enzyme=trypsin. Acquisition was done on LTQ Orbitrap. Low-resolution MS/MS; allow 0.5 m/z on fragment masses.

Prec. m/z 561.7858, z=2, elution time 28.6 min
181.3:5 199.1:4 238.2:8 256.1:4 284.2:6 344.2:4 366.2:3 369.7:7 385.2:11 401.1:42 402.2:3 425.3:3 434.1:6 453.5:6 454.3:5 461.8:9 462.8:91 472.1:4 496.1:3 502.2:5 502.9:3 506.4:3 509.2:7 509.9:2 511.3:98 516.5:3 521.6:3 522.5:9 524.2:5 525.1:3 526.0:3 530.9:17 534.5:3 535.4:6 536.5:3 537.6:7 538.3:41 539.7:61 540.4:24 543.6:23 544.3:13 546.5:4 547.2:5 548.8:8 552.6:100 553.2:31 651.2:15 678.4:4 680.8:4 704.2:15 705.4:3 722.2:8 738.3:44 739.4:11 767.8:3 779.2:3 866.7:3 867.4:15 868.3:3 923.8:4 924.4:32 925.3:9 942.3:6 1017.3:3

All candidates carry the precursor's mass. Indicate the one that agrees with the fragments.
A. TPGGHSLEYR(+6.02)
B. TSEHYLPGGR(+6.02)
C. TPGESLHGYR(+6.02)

TPGESLHGYR(+6.02) (C). Matched b and y ions stand at 13 for A, 6 for B and 19 for C.

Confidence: almost certain, 99%
Explained peaks: 344.2 = y2, 401.1 = y3, 538.3 = y4, 651.2 = y5, 738.3 = y6, 369.7 = y6++, 867.4 = y7, 434.1 = y7++, 924.4 = y8, 462.8 = y8++, 511.3 = y9++, 199.1 = b2, 256.1 = b3, 385.2 = b4, 472.1 = b5, 722.2 = b7, 779.2 = b8, 942.3 = b9, 704.2 = b7-H2O, 552.6 = parent-H2O++, 402.2 = y3 13C, 705.4 = b7-H2O 13C, 739.4 = y6 13C, 868.3 = y7 13C, 925.3 = y8 13C